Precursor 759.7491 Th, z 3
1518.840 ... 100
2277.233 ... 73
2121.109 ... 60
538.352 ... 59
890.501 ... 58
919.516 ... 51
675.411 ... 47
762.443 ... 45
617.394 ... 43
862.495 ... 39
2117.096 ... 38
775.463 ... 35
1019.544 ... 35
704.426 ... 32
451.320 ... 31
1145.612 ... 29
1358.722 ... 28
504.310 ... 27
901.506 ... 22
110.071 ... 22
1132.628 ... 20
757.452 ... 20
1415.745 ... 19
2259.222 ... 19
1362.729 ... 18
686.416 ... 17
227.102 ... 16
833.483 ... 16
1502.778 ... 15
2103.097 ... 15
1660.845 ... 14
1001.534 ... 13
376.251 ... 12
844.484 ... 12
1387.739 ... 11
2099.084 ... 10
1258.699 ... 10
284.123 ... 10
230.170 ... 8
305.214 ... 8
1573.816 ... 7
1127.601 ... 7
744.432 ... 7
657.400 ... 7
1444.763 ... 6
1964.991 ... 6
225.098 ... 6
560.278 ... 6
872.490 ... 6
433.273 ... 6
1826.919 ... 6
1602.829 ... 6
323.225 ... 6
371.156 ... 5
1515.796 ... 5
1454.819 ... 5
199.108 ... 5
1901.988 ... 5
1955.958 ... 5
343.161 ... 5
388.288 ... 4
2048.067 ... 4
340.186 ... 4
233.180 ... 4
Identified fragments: 451.320 -> y1 +K[TMTpro], 538.352 -> y2 +S, 675.411 -> y3 +H, 762.443 -> y4 +S, 833.483 -> y5 +A, 890.501 -> y6 +G, 1019.544 -> y7 +E, 1132.628 -> y8 +L, 1358.722 -> y10 +PE, 1415.745 -> y11 +G, 1502.778 -> y12 +S, 1573.816 -> y13 +A, 1660.845 -> y14 +S, 1901.988 -> y17 +GAI, 376.251 -> b1 +[TMTpro]-A, 433.273 -> b2 +G, 504.310 -> b3 +A, 617.394 -> b4 +I, 704.426 -> b5 +S, 775.463 -> b6 +A, 862.495 -> b7 +S, 919.516 -> b8 +G, 1145.612 -> b10 +PE, 1258.699 -> b11 +L, 1387.739 -> b12 +E, 1444.763 -> b13 +G, 1515.796 -> b14 +A, 1602.829 -> b15 +S, 1826.919 -> b17 +HS, 657.400 -> y3-H2O, 744.432 -> y4-H2O, 872.490 -> y6-H2O, 1001.534 -> y7-H2O, 686.416 -> b5-H2O, 757.452 -> b6-H2O, 844.484 -> b7-H2O, 901.506 -> b8-H2O, 1127.601 -> b10-H2O, 2277.233 -> precursor, 199.108 -> internal-PE-CO, 225.098 -> internal-SH, 227.102 -> internal-PE, 284.123 -> internal-GPE, 340.186 -> internal-PEL, 371.156 -> internal-SGPE, 110.071 -> Imm-H, 305.214 -> tag ion
Best candidate: [TMTpro]-AGAISASGPELEGASHSK[TMTpro]
Estimated confidence: 99%
Mods: a TMTpro tag on the N-terminus and a TMTpro tag on K18; Theoretical neutral mass: 2276.2258 Da; Precursor mass error: -0.1 ppm; Explained intensity: 76%; Bonds covered: 16 of 17; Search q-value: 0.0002; From protein: AHNAK nucleoprotein (Ahnak, A0ABK0LFP9); Precursor neutral mass: 2276.225 Da

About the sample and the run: Species sampled: Rattus norvegicus. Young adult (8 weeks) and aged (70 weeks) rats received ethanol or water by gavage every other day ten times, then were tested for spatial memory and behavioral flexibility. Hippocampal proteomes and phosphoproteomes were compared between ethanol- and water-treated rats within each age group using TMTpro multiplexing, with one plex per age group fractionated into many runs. Sample details: material: hippocampus; time: young adult (8 weeks old at start); tmt mix: ethanol gavage and water gavage rats; fraction: 22. enzyme=trypsin. The spectra were recorded on Q Exactive HF.